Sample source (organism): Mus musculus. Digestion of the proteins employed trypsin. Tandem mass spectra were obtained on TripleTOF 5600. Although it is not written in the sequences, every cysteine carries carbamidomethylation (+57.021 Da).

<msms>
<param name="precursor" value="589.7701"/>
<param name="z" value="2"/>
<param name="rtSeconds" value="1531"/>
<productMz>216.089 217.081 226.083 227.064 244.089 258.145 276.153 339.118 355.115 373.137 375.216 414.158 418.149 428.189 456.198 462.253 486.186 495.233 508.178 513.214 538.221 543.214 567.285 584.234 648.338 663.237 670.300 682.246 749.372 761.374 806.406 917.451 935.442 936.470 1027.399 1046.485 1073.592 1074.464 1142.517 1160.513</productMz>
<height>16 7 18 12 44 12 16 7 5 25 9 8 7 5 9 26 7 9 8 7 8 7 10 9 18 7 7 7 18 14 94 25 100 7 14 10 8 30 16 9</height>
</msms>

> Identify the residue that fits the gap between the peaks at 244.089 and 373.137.
The residue mass of glutamate (E) is 129.043, which matches the gap of 129.048.

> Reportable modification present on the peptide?
Negative.

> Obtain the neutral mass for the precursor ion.
1177.526 Da, which is the difference m/z − 1.00728 multiplied by 2.

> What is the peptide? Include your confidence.
* NEEGTWSVEK - high, 99%

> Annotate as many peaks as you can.
935.442 [y8] | 806.406 [y7] | 244.089 [b2] | 462.253 [y4] | 917.451 [y8-H2O] | 373.137 [b3] | 226.083 [b2-H2O] | 648.338 [y5] | 749.372 [y6] | 276.153 [y2] | 227.064 [b2-NH3] | 258.145 [y2-H2O] | 1046.485 [y9-H2O] | 375.216 [y3]

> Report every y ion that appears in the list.
y2, y3, y4, y5, y6, y7 and y8.